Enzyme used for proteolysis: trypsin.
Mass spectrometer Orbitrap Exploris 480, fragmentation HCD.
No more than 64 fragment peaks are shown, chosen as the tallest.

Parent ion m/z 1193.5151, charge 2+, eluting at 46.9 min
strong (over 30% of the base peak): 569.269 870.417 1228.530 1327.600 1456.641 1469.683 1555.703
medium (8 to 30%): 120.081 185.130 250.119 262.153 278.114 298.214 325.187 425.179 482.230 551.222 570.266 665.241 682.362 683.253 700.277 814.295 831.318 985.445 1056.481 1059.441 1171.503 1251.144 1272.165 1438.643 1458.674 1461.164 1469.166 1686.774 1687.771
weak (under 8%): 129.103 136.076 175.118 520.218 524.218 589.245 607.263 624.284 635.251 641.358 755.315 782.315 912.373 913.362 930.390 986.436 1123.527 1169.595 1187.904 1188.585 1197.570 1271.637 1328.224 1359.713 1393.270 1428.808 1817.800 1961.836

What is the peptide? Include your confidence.
NYFGSMMVEVGDADGMISGYSR [0.99]

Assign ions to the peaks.
120.081 imm. F, 136.076 imm. Y, 175.118 y1, 250.119 a2, 262.153 y2, 278.114 b2, 425.179 b3, 482.230 y4, 551.222 b5-H2O, 569.269 y5, 682.362 y6, 683.253 b6-NH3, 700.277 b6, 814.295 b7-NH3, 831.318 b7, 870.417 y8, 912.373 b8-H2O, 913.362 b8-NH3, 930.390 b8, 985.445 y9, 1056.481 y10, 1059.441 b9, 1171.503 y11, 1228.530 y12, 1327.600 y13, 1438.643 y14-H2O, 1456.641 y14, 1555.703 y15, 1686.774 y16, 1687.771 y16 M+1, 1817.800 y17, 1961.836 b19

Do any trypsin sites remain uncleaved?
There are none.